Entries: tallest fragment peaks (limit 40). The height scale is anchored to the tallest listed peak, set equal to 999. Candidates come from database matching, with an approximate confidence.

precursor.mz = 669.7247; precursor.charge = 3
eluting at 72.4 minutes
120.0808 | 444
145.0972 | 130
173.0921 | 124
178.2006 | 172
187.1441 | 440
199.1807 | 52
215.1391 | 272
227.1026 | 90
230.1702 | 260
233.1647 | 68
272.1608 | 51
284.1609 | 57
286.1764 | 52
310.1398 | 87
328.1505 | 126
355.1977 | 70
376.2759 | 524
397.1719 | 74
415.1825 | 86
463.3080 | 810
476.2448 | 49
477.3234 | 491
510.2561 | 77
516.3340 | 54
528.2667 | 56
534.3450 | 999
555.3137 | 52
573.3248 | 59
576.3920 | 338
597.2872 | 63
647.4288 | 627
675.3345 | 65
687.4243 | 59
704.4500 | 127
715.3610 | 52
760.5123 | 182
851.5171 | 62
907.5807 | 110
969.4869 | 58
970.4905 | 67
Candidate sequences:
- TLASLSPETSLFIIASK[TMT6plex] - 99%
Chemical formula: C89[13C]4H156N19[15N]O28
Precursor mass error: +1.0 ppm
Intensity explained: 74%
Backbone bonds with an ion: 9 of 16
Residues the ladder does not order: T1-L2, S4-S6, P7-L11
Ions assigned: 120.08 is imm F, 187.14 is a2, 215.14 is b2, 227.10 is internal-PE, 230.17 is tag ion, 272.16 is internal-LAS, 286.18 is b3, 310.14 is internal-PET-18, 328.15 is internal-PET, 355.20 is b4-18, 376.28 is y1, 415.18 is internal-SPET, 463.31 is y2, 516.33 is y3-18, 528.27 is internal-PETSL, 534.35 is y3, 555.31 is b6-18, 573.32 is b6, 647.43 is y4, 675.33 is internal-PETSLF, 760.51 is y5, 907.58 is y6, 969.49 is b10-18, 970.49 is b10-18 isotope

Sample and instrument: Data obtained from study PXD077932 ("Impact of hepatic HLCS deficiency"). organism=Mus musculus. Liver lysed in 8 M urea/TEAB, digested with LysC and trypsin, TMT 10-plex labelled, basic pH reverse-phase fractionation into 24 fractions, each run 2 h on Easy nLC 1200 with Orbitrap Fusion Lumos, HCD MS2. The sample: run type: fraction series; material: liver; genotype: Hlcs floxed; time: 24 h fasted; tmt mix: eGFP-injected control and iCre-injected Hlcs liver knockout; fraction: 10. Proteolytic enzyme: trypsin. Precursors were fragmented using HCD; instrument: Orbitrap Fusion Lumos.